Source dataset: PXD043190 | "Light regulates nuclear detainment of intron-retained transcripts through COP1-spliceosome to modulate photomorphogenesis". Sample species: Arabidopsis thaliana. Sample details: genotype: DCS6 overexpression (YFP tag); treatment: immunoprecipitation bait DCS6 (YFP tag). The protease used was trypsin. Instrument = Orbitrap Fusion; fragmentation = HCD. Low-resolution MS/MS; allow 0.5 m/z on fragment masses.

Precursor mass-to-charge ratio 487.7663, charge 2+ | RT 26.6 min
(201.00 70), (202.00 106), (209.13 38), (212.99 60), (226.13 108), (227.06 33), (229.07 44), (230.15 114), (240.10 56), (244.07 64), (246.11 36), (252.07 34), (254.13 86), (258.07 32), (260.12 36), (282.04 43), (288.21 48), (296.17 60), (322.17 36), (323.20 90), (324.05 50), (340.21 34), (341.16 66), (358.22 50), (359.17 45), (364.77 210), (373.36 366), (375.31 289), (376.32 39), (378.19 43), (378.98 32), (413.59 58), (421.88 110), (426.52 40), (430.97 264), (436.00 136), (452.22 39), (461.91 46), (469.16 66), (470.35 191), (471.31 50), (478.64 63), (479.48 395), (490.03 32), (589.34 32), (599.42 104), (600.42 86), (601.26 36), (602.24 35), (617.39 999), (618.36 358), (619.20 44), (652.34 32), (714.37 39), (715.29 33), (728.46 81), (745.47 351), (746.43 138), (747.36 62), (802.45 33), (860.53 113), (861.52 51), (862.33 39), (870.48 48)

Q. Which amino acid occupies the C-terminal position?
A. Arginine (R)

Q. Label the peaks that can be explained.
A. [(202.00, "a2"), (230.15, "b2"), (288.21, "y2"), (340.21, "b3-H2O"), (341.16, "b3-NH3"), (373.36, "y6++"), (375.31, "y3"), (376.32, "y3 isotope"), (421.88, "y7-H2O++"), (430.97, "y7++"), (469.16, "b4-H2O"), (470.35, "y4-H2O"), (599.42, "y5-H2O"), (617.39, "y5"), (618.36, "y5 isotope"), (728.46, "y6-NH3"), (745.47, "y6"), (746.43, "y6 isotope"), (860.53, "y7"), (861.52, "y7 isotope")]

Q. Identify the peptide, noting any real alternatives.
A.
#1 NDKELSLR | 99%

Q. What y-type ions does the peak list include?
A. y2, y3, y5, y6 and y7.

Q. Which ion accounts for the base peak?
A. The ion observed at m/z 617.39 is y5. It represents the last 5 residues (ELSLR), charge 1+.

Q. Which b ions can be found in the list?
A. b2.

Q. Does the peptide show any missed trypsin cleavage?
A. Missed cleavages: 1; C-terminal to K3.